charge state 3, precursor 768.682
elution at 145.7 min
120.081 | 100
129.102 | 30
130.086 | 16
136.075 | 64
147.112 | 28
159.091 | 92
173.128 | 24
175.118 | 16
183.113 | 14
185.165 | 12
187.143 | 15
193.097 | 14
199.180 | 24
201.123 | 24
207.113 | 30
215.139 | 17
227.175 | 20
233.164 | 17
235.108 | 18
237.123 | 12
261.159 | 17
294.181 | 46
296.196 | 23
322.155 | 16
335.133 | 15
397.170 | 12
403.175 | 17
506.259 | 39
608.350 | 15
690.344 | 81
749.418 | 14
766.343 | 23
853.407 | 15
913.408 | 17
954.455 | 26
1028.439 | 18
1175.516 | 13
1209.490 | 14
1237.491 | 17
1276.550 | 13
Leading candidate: FSWYMEANSVITYPSPDFK + a sodium ion in place of a proton (+21.982 Da) (site open) (confidence 40%)
Peak labels:
mz,ion
120.08,immonium F
159.09,immonium W
690.34,y6
136.08,immonium Y
294.18,y2
506.26,y4
207.11,a2
129.10,y1-H2O
147.11,y1
954.46,y8
235.11,b2
1237.49,b10
215.14,internal IT
403.18,b3-H2O
130.09,y1-NH3
187.14,internal IT-CO
853.41,y7
1209.49,a10
397.17,internal PSPD

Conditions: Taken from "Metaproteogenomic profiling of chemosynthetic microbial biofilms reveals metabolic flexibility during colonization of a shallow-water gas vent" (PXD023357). Conditions of this sample: organism: microbial mat metagenome (Epsilon- and Gammaproteobacteria); material: filamentous microbial biofilm; setting: shallow-water marine gas vent, about 3 m depth; extract: total protein, Laemmli buffer and urea, in-gel trypsin digest; method: label-free nanoLC-MS/MS, C18, Q Exactive HF, data-dependent acquisition. Protease for the digest: trypsin.